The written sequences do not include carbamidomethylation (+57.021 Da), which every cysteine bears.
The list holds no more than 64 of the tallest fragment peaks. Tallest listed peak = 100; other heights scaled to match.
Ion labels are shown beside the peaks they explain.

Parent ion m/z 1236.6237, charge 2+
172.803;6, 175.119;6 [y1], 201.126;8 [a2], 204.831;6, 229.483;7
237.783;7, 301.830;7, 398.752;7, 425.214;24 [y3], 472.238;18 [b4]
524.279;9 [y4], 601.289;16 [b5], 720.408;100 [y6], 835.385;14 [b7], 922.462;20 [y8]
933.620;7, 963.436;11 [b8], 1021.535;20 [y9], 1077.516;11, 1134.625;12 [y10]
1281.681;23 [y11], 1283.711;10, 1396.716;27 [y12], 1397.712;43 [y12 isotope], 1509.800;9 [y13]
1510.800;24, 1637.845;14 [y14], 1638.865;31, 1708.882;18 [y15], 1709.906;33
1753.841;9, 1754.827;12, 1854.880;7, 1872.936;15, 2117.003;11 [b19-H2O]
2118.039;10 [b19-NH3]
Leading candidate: DLKDEYAQIDFIVSDPVVSYR
Confidence in the match: 99%
Elemental formula: C112H170N26O37; Calculated monoisotopic mass: 2471.2220 Da; Explained intensity: 67%; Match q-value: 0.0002; Stretches of unproven order: D1-D4, S14-D15, P16-V17, S19-Y20

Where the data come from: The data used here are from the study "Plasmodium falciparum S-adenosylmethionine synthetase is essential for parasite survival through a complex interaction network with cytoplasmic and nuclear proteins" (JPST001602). enzyme=trypsin. Fragmented using HCD.